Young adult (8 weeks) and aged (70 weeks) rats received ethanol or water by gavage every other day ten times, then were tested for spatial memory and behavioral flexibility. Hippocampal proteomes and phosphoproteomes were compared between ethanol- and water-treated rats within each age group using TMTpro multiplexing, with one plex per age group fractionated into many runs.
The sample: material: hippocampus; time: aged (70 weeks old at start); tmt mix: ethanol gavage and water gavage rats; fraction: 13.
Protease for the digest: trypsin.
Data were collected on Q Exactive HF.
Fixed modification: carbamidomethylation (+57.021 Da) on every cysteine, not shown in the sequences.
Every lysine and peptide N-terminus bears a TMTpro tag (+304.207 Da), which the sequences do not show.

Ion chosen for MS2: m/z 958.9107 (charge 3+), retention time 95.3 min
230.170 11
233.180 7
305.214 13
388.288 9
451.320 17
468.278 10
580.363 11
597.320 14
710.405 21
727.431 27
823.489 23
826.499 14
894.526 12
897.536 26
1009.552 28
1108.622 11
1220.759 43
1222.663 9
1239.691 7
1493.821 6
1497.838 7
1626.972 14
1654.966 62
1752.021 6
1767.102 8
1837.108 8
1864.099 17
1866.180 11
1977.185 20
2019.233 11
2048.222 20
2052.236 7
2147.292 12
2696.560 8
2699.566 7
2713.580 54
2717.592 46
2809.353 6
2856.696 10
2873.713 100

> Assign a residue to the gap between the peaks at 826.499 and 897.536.
A residue mass of 71.037, that of alanine (A), matches the observed gap of 71.037.

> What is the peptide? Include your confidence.
YELIADVNKPIIAVFEK 99%

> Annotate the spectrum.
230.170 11 n/a
233.180 7 n/a
305.214 13 whole tag
388.288 9 n/a
451.320 17 y1
468.278 10 b1
580.363 11 y2
597.320 14 b2
710.405 21 b3
727.431 27 y3
823.489 23 b4
826.499 14 y4
894.526 12 b5
897.536 26 y5
1009.552 28 b6
1108.622 11 b7
1220.759 43 y8
1222.663 9 b8
1239.691 7 n/a
1493.821 6 n/a
1497.838 7 n/a
1626.972 14 a9
1654.966 62 b9
1752.021 6 b10
1767.102 8 y10
1837.108 8 n/a
1864.099 17 n/a
1866.180 11 y11
1977.185 20 n/a
2019.233 11 n/a
2048.222 20 n/a
2052.236 7 y13
2147.292 12 y14-H2O
2696.560 8 n/a
2699.566 7 n/a
2713.580 54 n/a
2717.592 46 n/a
2809.353 6 n/a
2856.696 10 n/a
2873.713 100 n/a

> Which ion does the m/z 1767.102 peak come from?
The ion observed at m/z 1767.102 is y10. It represents the last 10 residues (NKPIIAVFEK), charge 1+.

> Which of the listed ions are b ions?
b1, b2, b3, b4, b5, b6, b7, b8, b9 and b10.

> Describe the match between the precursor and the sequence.
The m/z should be 958.9102 in theory, so the error is +0.5 ppm.

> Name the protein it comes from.
Dedicator of cytokinesis 10 (Dock10, A0ABK0KZN9), residues 1839 to 1855.